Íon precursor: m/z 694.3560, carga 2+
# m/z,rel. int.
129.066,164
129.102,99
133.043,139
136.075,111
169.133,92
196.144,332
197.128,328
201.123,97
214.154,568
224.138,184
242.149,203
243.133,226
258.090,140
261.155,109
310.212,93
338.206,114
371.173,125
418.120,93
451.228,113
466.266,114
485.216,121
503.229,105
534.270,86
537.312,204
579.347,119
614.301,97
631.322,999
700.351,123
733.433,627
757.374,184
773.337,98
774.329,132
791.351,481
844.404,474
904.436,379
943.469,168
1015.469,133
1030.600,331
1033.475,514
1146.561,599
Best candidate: QIIEIC[+57.0215]PC[+57.0215]LNK, very high
Modified residues: carbamidomethylation on C6 and carbamidomethylation on C8
Molecular formula: C59H102N16O18S2
Theoretical neutral mass: 1386.6999 Da
Error: -1.8 ppm
Matched intensity: 61%
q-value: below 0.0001
Organism: Schistosoma mansoni
Observed mass: 1386.697 Da
Marked peaks:
631.322  y5
1146.561  y9
214.154  a2
1033.475  y8
791.351  y6
904.436  y7
243.133  IE internal
242.149  b2
224.138  b2-H2O
258.090  C[+57.0215]P internal
133.043  imm C(cam)
1015.469  y8-H2O
774.329  y6-NH3
371.173  IC[+57.0215]P internal
485.216  PC[+57.0215]LN internal
579.347  b5-H2O
338.206  b3-NH3
466.266  b4-H2O
261.155  y2
129.102  y1-H2O
614.301  y5-NH3
418.120  C[+57.0215]PC[+57.0215] internal
534.270  y4
Probably mixed in: ATC[+57.0215]GLPQSYC[+57.0215]VSGPNQWR, charge 3, m/z 694.32; its peaks: b5 503.229, y5 700.351, y6 757.374, y7 844.404, y8 943.469

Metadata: The sample originates from Schistosoma mansoni. The sample: material: esophageal fragment of adult worm; time: adult, 45 days after mouse infection. Cleaved with trypsin. Data were collected on Q Exactive HF.